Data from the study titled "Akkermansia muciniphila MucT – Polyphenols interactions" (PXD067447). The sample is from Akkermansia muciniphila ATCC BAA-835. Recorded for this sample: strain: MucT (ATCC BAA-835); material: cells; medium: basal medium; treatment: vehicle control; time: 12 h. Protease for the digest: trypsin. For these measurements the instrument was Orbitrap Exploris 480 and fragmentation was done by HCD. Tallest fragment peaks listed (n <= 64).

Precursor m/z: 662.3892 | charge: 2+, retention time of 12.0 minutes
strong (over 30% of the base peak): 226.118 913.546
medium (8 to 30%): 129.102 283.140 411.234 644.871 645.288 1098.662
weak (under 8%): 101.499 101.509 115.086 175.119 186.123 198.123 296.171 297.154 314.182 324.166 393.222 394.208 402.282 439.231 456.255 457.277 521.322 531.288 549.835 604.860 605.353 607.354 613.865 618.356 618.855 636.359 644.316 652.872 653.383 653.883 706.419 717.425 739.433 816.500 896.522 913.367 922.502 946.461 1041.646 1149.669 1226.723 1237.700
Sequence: PQGKPVVTDVKR
How sure: confident, 99%
Also possible: -
Modifications: none
Formula: C58H102N18O17
Mass error: -2.4 ppm
Share of listed intensity explained: 79%
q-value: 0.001
Source protein: Small ribosomal subunit protein uS8 (rpsH, B2UQM4)
Residues: 69-80
Organism: Akkermansia muciniphila
Specificity: one end was not made by the enzyme
Order not fixed by the main ion series: T8-D9, V10-K11
Explained peaks:
| m/z | ion |
|---|---|
| 175.119 | y1 |
| 186.123 | int. GK |
| 198.123 | a2 |
| 226.118 | b2 |
| 283.140 | b3 |
| 314.182 | int. QGK |
| 393.222 | b4-H2O |
| 394.208 | b4-NH3 |
| 402.282 | y3 |
| 411.234 | b4 |
| 457.277 | y8 2+ |
| 521.322 | y9 2+ |
| 549.835 | y10 2+ |
| 604.860 | y11-H2O 2+ |
| 605.353 | y11-NH3 2+ |
| 607.354 | b6 |
| 613.865 | y11 2+ |
| 618.356 | y5 |
| 653.383 | precursor-H2O 2+ |
| 653.883 | precursor-NH3 2+ |
| 706.419 | b7 |
| 717.425 | y6 |
| 816.500 | y7 |
| 896.522 | y8-NH3 |
| 913.546 | y8 |
| 922.502 | b9 |
| 1041.646 | y9 |
| 1098.662 | y10 |
| 1149.669 | b11 |
| 1226.723 | y11 |